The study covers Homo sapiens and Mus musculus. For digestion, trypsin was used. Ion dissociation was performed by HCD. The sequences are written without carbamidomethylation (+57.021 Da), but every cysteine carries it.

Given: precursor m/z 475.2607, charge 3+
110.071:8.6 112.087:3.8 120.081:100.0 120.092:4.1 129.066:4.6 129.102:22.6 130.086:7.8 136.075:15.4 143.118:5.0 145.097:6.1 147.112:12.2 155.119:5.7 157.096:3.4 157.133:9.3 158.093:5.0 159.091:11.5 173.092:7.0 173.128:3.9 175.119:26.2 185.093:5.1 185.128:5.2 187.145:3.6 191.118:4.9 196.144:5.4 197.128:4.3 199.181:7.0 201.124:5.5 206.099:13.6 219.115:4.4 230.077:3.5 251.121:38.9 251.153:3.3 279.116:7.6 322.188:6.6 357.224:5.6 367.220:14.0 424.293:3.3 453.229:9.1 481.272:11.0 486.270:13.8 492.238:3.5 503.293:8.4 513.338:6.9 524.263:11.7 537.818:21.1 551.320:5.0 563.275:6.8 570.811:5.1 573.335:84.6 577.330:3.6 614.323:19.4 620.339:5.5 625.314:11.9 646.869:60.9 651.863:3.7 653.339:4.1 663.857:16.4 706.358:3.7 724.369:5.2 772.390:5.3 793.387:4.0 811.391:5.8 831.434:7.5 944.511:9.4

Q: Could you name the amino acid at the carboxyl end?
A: Arginine [R].

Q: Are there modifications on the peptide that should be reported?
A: No, none.

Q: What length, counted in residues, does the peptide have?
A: 12 residues long.

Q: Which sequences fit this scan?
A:
1. MFAILDRTVTTR (prob. 0.99)

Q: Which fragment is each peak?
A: 112.087 Imm-R-NH3 | 120.081 Imm-F | 157.133 AI-CO internal | 158.093 y1-NH3 | 173.128 TV-CO internal | 175.119 y1 | 185.128 AI internal | 191.118 FA-CO internal | 201.124 TV internal | 219.115 FA internal | 251.121 a2 | 279.116 b2 | 357.224 RTV internal | 367.220 y6^2 | 481.272 y8^2 | 486.270 LDRT internal | 537.818 y9^2 | 573.335 y10^2 | 577.330 y5 | 646.869 y11^2 | 831.434 y7-NH3 | 944.511 y8-NH3

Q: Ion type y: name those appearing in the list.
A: y1, y5, y6, y8, y9, y10 and y11.